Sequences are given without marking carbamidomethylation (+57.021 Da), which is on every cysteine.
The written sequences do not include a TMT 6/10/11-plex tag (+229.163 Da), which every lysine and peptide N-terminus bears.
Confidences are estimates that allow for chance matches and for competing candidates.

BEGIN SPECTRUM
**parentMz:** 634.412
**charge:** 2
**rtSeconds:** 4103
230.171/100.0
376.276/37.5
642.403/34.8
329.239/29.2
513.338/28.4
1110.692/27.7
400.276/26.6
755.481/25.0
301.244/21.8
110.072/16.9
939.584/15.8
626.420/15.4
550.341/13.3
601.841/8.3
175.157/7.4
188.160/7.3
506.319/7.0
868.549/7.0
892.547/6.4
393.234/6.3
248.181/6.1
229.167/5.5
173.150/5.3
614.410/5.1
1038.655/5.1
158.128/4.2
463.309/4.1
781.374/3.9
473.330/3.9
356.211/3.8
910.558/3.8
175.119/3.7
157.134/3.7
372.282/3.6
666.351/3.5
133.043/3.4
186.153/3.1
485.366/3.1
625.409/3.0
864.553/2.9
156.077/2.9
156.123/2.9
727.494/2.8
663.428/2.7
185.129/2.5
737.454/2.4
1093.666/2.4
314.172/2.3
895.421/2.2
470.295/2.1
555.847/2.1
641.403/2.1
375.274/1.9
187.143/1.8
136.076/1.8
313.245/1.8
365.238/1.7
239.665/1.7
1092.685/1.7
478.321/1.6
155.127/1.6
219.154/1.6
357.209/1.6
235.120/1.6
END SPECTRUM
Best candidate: VALELHK [0.90]
Modified residues: only the fixed ones | Cleavages seen: 5 of 6 | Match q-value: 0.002 | Species: Bos taurus | Order taken from the database: L3-E4
Ions assigned: 376.276 y1, 513.338 y2, 626.420 y3, 868.549 y5, 939.584 y6, 470.295 y6(2+), 329.239 b1, 400.276 b2, 642.403 b4, 755.481 b5, 892.547 b6, 737.454 y4-18, 301.244 a1, 372.282 a2, 485.366 a3, 614.410 a4, 727.494 a5, 864.553 a6, 625.409 prec-18(2+), 157.134 int(AL-28), 185.129 int(AL), 314.172 int(ALE), 110.072 H immonium, 230.171 intact tag
Likely co-fragmented peptide: YICDNQDTISSK (3+, m/z 634.66): 463.309 y2, 506.319 b2, 550.341 y3, 663.428 y4, 666.351 b3, 781.374 b4, 895.421 b5

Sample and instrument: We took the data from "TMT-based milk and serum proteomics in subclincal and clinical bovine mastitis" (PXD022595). The sample analysed here came from Bos taurus. Sample details: material: serum. Cleavage enzyme: trypsin. Instrument for these spectra: Q Exactive.